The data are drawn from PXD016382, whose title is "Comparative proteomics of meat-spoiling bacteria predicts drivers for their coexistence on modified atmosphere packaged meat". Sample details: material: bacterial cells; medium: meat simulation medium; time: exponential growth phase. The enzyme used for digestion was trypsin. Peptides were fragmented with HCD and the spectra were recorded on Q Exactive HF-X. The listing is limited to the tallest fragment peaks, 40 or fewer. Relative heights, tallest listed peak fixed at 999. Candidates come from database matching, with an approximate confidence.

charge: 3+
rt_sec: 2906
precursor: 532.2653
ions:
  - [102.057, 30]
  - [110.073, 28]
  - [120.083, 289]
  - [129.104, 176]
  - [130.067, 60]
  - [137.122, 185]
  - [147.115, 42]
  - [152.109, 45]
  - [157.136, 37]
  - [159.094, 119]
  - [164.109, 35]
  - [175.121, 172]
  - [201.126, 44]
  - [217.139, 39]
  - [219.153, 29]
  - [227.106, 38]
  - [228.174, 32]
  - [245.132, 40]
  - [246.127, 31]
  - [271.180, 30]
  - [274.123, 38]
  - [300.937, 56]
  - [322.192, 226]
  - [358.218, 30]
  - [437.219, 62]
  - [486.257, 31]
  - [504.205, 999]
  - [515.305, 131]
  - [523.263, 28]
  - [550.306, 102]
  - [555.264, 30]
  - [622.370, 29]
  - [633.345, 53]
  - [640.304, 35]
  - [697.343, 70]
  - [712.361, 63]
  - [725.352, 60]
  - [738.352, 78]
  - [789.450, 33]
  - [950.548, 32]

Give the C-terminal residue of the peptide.
The residue is arginine (R).

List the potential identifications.
VKEEPEWM(ox)LDFR
How sure: 99%

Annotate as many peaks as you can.
175.121: y_1; 322.192: y_2; 437.219: y_3; 550.306: y_4; 697.343: y_5; 555.264: y_8 2+; 228.174: b_2; 712.361: b_6; 633.345: y_5-CH4SO; 523.263: y_8-CH4SO 2+; 102.057: Imm-E; 120.083: Imm-F; 159.094: Imm-W

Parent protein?
Fe-S cluster assembly protein SufB (sufB, A0AAW9K441, Carnobacterium maltaromaticum), residues 45 to 56.

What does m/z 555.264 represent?
You are looking at y_8 2+ at m/z 555.264, which corresponds to the last 8 residues (PEWMLDFR), charge 2+.

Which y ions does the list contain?
y1, y2, y3, y4, y5 and y8.

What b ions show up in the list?
b2 and b6.